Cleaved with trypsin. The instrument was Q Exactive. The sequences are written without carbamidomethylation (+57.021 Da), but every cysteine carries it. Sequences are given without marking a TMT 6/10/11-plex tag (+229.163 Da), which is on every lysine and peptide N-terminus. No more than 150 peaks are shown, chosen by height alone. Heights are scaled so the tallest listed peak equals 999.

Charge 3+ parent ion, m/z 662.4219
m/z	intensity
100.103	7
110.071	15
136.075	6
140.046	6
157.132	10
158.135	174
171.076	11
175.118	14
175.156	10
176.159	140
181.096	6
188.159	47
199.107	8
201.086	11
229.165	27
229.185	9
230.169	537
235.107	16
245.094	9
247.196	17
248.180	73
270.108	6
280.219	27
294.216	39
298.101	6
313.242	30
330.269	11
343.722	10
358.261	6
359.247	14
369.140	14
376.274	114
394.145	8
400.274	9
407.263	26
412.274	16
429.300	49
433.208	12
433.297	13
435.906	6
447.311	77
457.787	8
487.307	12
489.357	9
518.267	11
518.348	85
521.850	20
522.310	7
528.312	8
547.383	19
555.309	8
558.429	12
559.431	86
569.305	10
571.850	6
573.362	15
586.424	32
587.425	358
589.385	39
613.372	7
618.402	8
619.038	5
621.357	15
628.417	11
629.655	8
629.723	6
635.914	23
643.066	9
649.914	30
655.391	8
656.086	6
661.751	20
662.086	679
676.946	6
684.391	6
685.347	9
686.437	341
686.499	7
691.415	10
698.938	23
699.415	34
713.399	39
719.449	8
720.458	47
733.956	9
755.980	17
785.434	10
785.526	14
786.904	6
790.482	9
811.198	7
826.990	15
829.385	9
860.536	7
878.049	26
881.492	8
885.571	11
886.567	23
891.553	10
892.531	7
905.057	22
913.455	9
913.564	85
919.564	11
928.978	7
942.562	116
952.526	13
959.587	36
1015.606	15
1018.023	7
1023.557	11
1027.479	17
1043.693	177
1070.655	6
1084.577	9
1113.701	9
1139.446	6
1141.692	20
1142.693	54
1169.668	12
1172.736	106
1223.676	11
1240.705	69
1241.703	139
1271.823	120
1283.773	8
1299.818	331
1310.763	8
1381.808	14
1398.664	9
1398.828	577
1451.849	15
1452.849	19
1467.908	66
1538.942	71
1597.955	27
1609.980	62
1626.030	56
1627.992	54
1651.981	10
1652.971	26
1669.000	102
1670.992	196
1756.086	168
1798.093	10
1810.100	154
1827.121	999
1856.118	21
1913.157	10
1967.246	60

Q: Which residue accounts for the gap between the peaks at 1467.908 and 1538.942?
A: The observed gap, 71.034, agrees with the residue mass of alanine (A), 71.037.

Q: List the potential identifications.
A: KPEEKPAAAK (99%)

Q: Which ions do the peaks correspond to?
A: 230.169 = cleaved tag, 294.216 = b1 2+, 343.722 = y5 2+, 358.261 = y1-H2O, 359.247 = y1-NH3, 376.274 = y1, 407.263 = b3 2+, 429.300 = y2-H2O, 447.311 = y2, 518.348 = y3, 559.431 = a1, 587.425 = b1, 589.385 = y4, 655.391 = int. EKPA, 686.437 = y5, 698.938 = b6 2+, 713.399 = int. PEEK, 785.526 = a3, 881.492 = int. PEEKPA, 942.562 = b4, 1043.693 = y6, 1172.736 = y7, 1271.823 = a5, 1283.773 = y8-H2O, 1299.818 = b5, 1381.808 = y9-NH3, 1398.828 = y9, 1467.908 = b7, 1538.942 = b8, 1609.980 = b9

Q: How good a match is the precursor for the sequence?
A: From the calculated m/z, 662.4237, an error of -2.7 ppm follows.

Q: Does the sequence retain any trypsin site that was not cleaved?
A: None present.

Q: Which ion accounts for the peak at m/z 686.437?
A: The peak at m/z 686.437 belongs to y5, i.e. the last 5 residues (PAAAK), charge 1+.

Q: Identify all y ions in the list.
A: y1, y2, y3, y4, y5, y6, y7 and y9.